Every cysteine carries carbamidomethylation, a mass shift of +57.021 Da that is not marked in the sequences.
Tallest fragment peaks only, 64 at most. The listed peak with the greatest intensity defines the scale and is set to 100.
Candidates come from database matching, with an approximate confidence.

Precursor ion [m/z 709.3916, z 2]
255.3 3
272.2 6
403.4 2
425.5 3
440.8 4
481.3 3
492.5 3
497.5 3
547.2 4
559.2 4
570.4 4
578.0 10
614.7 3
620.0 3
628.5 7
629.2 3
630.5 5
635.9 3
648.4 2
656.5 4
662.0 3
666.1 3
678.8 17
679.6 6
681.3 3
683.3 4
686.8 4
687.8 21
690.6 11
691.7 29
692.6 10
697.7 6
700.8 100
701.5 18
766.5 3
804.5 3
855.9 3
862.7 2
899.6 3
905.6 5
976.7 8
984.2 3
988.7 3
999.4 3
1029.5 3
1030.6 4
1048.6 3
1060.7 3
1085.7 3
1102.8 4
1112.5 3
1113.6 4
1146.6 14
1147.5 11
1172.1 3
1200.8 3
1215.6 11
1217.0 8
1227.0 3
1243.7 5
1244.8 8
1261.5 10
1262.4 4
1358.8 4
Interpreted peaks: {"559.2": "y5", "804.5": "y8", "905.6": "y9", "976.7": "y10", "1146.6": "y12", "1261.5": "y13", "272.2": "b2", "701.5": "b7", "1030.6": "y11-NH3", "255.3": "b2-NH3", "683.3": "b7-H2O", "899.6": "b10-NH3", "1112.5": "b12-H2O", "1113.6": "b12-NH3", "1215.6": "a13", "700.8": "precursor-H2O(2+)", "1147.5": "y12+i", "1262.4": "y13+i"}
Best match: RDVAATSGTGLTIR
Posterior probability: 0.99
Precursor mass error: +0.1 ppm
Matched intensity: 47%
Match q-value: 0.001
Source protein: Laccase (M408DRAFT_327727, A0A0C3ASH0)
Protein positions: 463-476
Precursor neutral mass: 1416.769 Da

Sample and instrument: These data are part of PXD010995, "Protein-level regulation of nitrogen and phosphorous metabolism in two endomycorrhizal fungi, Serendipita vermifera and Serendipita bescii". The sample is from Serendipita vermifera MAFF 305830. Recorded for this sample: method: 2D LC-MS/MS, LTQ Orbitrap. Cleaved with trypsin. Fragment masses are of low resolution, good to about 0.5 m/z.